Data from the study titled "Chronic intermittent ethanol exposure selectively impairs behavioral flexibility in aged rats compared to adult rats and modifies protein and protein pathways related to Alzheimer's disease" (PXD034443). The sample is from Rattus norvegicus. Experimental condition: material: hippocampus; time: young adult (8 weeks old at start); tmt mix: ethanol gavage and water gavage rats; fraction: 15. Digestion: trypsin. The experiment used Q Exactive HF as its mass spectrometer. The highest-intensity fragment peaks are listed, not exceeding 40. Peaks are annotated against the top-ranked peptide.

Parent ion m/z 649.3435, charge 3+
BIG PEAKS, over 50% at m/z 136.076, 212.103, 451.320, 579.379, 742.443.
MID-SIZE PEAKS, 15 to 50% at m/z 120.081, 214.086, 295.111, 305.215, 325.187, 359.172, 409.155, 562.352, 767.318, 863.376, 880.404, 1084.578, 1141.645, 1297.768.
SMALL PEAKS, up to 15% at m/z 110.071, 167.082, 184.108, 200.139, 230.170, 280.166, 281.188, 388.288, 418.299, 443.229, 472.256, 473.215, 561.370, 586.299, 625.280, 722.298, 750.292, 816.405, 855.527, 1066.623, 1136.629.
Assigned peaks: 451.320 -> y1; 579.379 -> y2; 742.443 -> y3; 855.527 -> y4; 1066.623 -> y6; 295.111 -> b2; 409.155 -> b3; 767.318 -> b6; 880.404 -> b7; 561.370 -> y2-H2O; 562.352 -> y2-NH3; 750.292 -> b6-NH3; 816.405 -> b7-CH4SO; 863.376 -> b7-NH3; 184.108 -> int. NP-CO; 212.103 -> int. NP; 325.187 -> int. NLP; 359.172 -> int. NPF; 472.256 -> int. PFNL; 473.215 -> int. NPFN; 120.081 -> F immonium; 136.076 -> Y immonium; 305.215 -> tag ion
Peptide: FM[+15.9949]NPFNLPNLYQK[+304.2071] (confidence 0.99)
Mods: oxidation on M2 and a TMTpro tag on K13; Chemical formula: C85[13C]7H137N19[15N]2O23S; Precursor error: -0.3 ppm; Share of listed intensity explained: 76%; Cleavages seen: 8 of 12; Source protein: Stress-induced-phosphoprotein 1 (Stip1, O35814); Residues: 124-136; Taxon: Rattus norvegicus